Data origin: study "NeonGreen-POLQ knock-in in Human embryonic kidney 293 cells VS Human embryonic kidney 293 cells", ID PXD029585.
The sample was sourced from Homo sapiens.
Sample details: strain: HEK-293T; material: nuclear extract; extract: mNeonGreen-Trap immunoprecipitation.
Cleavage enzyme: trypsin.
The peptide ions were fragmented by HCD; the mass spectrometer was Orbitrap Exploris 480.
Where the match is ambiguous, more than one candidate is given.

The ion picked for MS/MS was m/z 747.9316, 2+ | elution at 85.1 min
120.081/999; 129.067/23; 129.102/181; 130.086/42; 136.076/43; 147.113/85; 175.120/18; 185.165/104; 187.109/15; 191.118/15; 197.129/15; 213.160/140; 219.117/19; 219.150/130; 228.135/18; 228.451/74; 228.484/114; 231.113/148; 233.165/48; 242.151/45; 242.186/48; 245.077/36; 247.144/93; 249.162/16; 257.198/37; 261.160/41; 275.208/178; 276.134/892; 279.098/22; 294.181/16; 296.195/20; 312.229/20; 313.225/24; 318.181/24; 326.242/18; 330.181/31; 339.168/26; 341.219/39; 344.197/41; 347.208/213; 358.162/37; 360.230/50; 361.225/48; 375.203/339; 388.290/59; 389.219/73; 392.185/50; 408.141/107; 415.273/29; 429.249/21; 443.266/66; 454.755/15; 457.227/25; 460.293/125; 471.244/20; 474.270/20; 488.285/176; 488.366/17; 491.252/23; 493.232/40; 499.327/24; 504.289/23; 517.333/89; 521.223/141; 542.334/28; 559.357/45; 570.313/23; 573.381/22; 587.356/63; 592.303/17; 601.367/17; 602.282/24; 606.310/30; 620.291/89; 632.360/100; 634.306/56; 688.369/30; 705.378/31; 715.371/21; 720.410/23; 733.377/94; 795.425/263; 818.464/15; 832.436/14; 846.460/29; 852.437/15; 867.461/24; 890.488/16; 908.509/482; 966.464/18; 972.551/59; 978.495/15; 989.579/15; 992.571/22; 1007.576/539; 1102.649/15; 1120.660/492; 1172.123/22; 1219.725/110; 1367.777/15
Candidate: GAFVLVLYDEIKK, probability 50%; or GAFVLVLYDELKK, probability 50%
The I/L forms fit the peaks equally well.
Measured neutral mass: 1493.849 Da
Matched peaks under the best match: 120.081 (immonium F) | 129.067 (b2) | 129.102 (y1-H2O) | 130.086 (y1-NH3) | 136.076 (immonium Y) | 147.113 (y1) | 185.165 (internal VL-CO) | 213.160 (internal VL) | 219.150 (internal FV-CO) | 242.186 (internal IK) | 245.077 (internal DE) | 247.144 (internal FV) | 257.198 (y2-H2O) | 275.208 (y2) | 276.134 (b3) | 279.098 (internal YD) | 312.229 (internal VLV) | 318.181 (internal AFV) | 326.242 (internal LVL) | 347.208 (a4) | 358.162 (internal DEI) | 360.230 (internal FVL) | 375.203 (b4) | 388.290 (y3) | 408.141 (internal YDE) | 454.755 (y7^2+) | 460.293 (a5) | 488.285 (b5) | 491.252 (internal VLYD) | 499.327 (y4-H2O) | 504.289 (y8^2+) | 517.333 (y4) | 521.223 (internal LYDE) | 559.357 (a6) | 587.356 (b6) | 601.367 (y10-H2O^2+) | 632.360 (y5) | 795.425 (y6) | 908.509 (y7) | 1007.576 (y8) | 1102.649 (y9-H2O) | 1120.660 (y9) | 1219.725 (y10)